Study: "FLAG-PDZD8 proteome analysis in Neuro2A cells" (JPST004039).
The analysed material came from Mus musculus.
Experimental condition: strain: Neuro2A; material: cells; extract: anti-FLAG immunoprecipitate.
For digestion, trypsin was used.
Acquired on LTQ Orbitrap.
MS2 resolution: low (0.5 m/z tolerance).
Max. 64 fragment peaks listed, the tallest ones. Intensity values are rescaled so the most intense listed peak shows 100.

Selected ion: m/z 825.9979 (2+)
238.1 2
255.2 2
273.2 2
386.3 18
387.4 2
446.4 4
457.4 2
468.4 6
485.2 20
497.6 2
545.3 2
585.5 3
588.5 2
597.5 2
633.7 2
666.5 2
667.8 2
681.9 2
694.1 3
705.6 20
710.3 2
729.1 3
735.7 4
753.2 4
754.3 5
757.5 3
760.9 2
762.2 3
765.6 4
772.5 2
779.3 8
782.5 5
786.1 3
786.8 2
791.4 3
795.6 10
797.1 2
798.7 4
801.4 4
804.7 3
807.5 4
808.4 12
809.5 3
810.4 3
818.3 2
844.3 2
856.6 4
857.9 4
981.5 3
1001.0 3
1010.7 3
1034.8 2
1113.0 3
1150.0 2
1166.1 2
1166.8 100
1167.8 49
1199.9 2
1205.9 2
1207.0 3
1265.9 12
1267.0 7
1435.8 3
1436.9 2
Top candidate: (cam)-ASGLVPNVVVLVATVR (fairly high)
Modifications: carbamidomethylation on the N-terminus | Molecular formula: C74H131N21O21 | Calculated monoisotopic mass: 1649.9828 Da | Explained intensity: 60% | Bond coverage: 8 of 15 | Protein match: Monofunctional C1-tetrahydrofolate synthase, mitochondrial (Mthfd1l, Q3V3R1) | Position in protein: 729-744 | Protein's organism: Mus musculus | Residues whose order the peaks leave open: S2-G3, P6-V8, V10-L11, A13-R16
Fragment matches: y4 (446.4); y5 (545.3); y7 (757.5); y8 (856.6); y11 (1166.8); y12 (1265.9); y12++ (633.7); y15++ (762.2); b3 (273.2); b4 (386.3); b5 (485.2); b8 (795.6); b12 (1205.9); b3-H2O (255.2); a5 (457.4); b4 M+1 (387.4); y11 M+1 (1167.8); y12 M+1 (1267.0)